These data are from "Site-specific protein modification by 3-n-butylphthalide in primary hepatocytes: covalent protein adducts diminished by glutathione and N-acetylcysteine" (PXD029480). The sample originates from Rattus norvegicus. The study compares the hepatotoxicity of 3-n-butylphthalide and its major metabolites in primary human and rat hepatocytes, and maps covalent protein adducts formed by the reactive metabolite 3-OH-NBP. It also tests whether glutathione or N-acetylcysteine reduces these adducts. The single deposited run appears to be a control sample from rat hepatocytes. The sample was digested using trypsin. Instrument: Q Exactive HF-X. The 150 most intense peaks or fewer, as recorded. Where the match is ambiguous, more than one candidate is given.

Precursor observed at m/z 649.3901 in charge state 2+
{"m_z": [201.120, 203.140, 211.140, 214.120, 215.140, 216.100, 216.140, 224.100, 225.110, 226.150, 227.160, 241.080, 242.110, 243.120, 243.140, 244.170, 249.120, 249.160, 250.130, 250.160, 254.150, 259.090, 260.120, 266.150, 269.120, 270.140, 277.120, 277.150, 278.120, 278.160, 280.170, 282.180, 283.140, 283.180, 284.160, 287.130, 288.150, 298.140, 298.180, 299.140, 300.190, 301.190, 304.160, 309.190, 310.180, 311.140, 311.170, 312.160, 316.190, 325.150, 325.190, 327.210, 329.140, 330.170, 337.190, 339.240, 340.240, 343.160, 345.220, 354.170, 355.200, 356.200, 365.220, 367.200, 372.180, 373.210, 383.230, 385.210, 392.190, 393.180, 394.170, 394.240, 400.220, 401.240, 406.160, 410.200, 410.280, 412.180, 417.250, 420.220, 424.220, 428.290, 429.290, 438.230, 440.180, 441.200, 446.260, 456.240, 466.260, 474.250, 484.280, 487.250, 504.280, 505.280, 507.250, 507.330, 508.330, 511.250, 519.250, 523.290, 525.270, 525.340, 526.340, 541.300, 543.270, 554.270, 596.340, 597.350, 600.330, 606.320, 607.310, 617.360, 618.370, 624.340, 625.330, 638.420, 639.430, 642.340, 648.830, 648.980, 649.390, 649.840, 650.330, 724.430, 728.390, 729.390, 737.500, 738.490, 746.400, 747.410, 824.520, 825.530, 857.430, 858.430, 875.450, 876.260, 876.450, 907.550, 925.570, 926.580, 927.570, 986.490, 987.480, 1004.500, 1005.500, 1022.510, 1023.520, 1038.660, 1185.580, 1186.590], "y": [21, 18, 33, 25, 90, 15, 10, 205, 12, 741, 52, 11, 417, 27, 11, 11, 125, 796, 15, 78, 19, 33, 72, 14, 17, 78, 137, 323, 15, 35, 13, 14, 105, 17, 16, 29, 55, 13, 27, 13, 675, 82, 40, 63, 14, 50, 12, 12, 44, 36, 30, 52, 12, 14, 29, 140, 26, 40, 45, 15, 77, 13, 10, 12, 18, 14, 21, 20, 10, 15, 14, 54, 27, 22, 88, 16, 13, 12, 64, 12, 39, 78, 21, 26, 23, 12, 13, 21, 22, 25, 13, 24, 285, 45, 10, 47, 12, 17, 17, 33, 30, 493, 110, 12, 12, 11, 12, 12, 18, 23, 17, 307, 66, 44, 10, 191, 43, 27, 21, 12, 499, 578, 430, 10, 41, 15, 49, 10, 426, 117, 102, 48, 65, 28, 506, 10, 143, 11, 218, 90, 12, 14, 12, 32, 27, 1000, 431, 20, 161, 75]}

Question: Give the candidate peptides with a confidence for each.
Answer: GTTITSVLPKPAL
Posterior probability: 99%

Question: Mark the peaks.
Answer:
203.140,y2
242.110,b3-H2O
260.120,b3
282.180,y3-H2O
300.190,y3
301.190,y3 iso1
339.240,LPK internal
340.240,LPK internal iso1
355.200,b4-H2O
356.200,b4-H2O iso1
373.210,b4
401.240,ITSV internal
428.290,y4
429.290,y4 iso1
446.260,a5
456.240,b5-H2O
474.250,b5
525.340,y5
526.340,y5 iso1
543.270,b6-H2O
638.420,y6
642.340,b7-H2O
649.390,p++
737.500,y7
824.520,y8
825.530,y8 iso1
907.550,y9-H2O
925.570,y9
926.580,y9 iso1
1038.660,y10